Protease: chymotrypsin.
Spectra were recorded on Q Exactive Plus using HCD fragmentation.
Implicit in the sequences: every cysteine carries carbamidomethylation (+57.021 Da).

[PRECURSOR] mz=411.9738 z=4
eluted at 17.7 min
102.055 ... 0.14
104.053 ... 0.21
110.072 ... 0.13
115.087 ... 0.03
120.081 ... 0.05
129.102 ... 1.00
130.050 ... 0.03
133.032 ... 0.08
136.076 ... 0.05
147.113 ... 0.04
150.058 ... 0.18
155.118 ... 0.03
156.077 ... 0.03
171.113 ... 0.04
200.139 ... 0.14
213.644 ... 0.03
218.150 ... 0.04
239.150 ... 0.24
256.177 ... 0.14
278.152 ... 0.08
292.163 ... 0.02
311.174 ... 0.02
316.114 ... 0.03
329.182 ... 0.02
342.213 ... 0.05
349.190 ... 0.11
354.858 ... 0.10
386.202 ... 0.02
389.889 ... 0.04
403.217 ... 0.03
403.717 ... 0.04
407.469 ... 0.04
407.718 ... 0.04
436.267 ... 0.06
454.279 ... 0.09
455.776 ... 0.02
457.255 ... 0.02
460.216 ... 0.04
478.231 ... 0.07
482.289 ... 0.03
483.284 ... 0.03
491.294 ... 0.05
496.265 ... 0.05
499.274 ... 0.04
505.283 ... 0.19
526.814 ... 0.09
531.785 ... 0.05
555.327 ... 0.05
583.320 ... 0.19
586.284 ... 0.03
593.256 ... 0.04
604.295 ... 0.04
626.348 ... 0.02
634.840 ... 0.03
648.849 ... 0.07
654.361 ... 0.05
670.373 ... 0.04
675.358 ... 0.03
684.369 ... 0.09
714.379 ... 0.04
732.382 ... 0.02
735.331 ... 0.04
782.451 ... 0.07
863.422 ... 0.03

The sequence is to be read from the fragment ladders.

From precursor m/z 411.9738 and charge 4+, the neutral mass comes to 1643.866 Da.

y series, read from the C-terminus, beginning at water plus a proton (19.018):
y1 150.058: +131.040 = M
y2 278.152: +128.094 = K
y3 349.190: +71.038 = A
y4 478.231: +129.041 = E
y5 593.256: +115.025 = D
y7 735.331: +142.075 = a gap consistent with A + A
y8 863.422: +128.091 = K
The last y ion falls 781.45 short of MH+, which corresponds to unidentified residues

Stepping through the b ions from the N-terminus, beginning from a proton (1.007):
b2 256.177: +255.170 = a gap that fits R + V (order open)
b4 454.279: +198.102 = a gap that fits P + T (order open)
b5 583.320: +129.041 = E
b6 654.361: +71.041 = A
b7 782.451: +128.090 = K

That gives <gap 255.170><gap 198.102>EAKK<gap 142.075>DEAKM; these steps do not settle the rest.

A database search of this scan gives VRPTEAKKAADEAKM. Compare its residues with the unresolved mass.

VR weighs 255.170, for the gap of 255.170.
PT weighs 198.100, for the gap of 198.102.
AA weighs 142.074, for the gap of 142.075.
Calculated mass 1643.866 Da; observed 1643.866 Da.

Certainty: very strong
Fragment assignments: b2-NH3+ at 239.15, imm M at 104.05, b5+ at 583.32, y1+ at 150.06, b2+ at 256.18, AK internal at 200.14, imm E at 102.06, y3+ at 349.19, y10+++ at 354.86, b13++ at 684.37, b4+ at 454.28, b10++ at 526.81, y2+ at 278.15, y4+ at 478.23, b12++ at 648.85, b7+ at 782.45, b4-H2O+ at 436.27, y10++ at 531.79, a5+ at 555.33, b6+ at 654.36, b9++ at 491.29, y9++ at 496.27, b2-NH3++ at 120.08, y4-H2O+ at 460.22, parent-NH3++++ at 407.72, b11+++ at 389.89, parent-H2O++++ at 407.47, y5+ at 593.26, y7+ at 735.33, b14+++ at 499.27, y8+ at 863.42, ADE internal at 316.11, b13-H2O++ at 675.36, b9-H2O++ at 482.29, b8++ at 455.78, EAK-H2O internal at 311.17, KAAD internal at 386.20, b5++ at 292.16, EAK internal at 329.18